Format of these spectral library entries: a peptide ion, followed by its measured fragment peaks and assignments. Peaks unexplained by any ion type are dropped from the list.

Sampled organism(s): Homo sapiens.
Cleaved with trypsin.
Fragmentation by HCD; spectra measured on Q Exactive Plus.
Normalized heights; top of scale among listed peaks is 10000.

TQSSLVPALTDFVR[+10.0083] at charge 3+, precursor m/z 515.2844
647.340 | 10000 "y5"
760.424 | 7944 "y6"
831.460 | 7173 "y7"
928.514 | 7109 "y8"
169.098 | 6499 "internal-PA"
431.266 | 5615 "y3"
230.114 | 3943 "b2"
546.293 | 3882 "y4"
270.146 | 3477 "internal-SSL-18"
499.253 | 3311 "b5-18"
464.763 | 3049 "y8^2+"
185.127 | 2898 "y1"
288.156 | 1891 "internal-SSL"
386.169 | 1842 "b4-18"
616.332 | 1716 "b6"
598.321 | 1703 "b6-18"
282.182 | 1531 "internal-PAL"
517.264 | 1503 "b5"
216.098 | 1427 "internal-QS"
201.124 | 1232 "internal-SL"
489.268 | 1180 "a5"
173.128 | 1137 "internal-SL-28"
455.757 | 1113 "y8-18^2+"
364.152 | 1085 "internal-TDF"
169.134 | 1069 "internal-VP-28"
197.129 | 936 "internal-VP"
813.447 | 905 "y7-18"
317.146 | 870 "b3"
404.175 | 804 "b4"
910.501 | 803 "y8-18"
416.218 | 765 "internal-QSSL"
Probability correct: 99%